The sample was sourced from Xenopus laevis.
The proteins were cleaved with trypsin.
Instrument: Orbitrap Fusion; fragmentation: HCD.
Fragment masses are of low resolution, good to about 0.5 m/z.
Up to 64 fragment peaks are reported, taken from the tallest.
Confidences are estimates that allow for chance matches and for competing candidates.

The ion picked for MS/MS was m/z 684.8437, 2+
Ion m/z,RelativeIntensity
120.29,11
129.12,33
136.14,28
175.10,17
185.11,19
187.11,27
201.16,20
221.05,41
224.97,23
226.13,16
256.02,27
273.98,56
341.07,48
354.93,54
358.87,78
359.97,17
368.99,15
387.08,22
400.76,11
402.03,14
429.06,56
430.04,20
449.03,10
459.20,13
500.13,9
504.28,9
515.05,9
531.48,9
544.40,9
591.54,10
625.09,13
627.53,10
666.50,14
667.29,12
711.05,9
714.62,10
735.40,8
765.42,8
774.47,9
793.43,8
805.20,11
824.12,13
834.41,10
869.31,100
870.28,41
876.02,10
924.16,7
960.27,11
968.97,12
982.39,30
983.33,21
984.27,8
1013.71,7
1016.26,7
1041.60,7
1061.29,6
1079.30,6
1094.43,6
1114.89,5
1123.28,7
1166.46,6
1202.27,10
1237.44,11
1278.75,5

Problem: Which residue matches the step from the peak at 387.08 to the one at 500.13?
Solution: They sit 113.05 apart, and that matches leucine or isoleucine (L/I) (residue mass 113.08).

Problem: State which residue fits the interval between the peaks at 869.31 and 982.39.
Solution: The observed gap, 113.08, agrees with the residue mass of leucine or isoleucine (L/I), 113.08.

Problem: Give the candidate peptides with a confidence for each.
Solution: DSAILPFTFSDR (near certain, 99%)

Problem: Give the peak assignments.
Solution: 175.10 -> y1, 256.02 -> b3-H2O, 273.98 -> b3, 387.08 -> b4, 500.13 -> b5, 625.09 -> y5, 627.53 -> y11^2+, 869.31 -> y7, 870.28 -> y7 iso1, 982.39 -> y8, 983.33 -> y8 iso1, 1079.30 -> b10